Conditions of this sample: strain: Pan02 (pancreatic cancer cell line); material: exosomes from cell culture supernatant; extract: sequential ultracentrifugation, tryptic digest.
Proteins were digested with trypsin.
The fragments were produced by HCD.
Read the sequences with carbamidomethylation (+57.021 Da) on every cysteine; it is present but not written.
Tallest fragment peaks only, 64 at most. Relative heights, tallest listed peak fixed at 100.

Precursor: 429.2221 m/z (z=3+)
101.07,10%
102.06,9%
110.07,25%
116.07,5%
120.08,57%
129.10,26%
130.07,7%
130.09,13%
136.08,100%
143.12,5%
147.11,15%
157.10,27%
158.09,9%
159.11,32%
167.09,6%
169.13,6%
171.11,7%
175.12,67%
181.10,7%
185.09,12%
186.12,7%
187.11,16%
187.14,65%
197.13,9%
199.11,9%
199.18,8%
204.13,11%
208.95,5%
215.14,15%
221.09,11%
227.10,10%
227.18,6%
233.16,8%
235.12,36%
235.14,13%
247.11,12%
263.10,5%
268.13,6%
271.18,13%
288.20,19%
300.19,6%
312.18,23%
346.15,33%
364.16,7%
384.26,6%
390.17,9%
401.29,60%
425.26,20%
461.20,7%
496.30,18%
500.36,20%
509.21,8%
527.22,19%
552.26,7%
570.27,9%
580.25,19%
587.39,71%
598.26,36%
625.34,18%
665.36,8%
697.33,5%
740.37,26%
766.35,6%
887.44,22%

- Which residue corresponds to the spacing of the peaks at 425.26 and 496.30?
  The match is alanine (A): gap 71.04, residue mass 71.04.

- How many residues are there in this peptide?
  The peptide has 11 residues.

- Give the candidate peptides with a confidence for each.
  SPTLFDEALHR
ID confidence: 0.99
Could also be: none

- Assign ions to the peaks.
  imm E: 102.06
imm H: 110.07
imm F: 120.08
a2: 157.10
y1-NH3: 158.09
y1: 175.12
b2: 185.09
b3-H2O: 268.13
y2: 312.18
y3: 425.26
y4: 496.30
y5: 625.34
y6: 740.37
y7: 887.44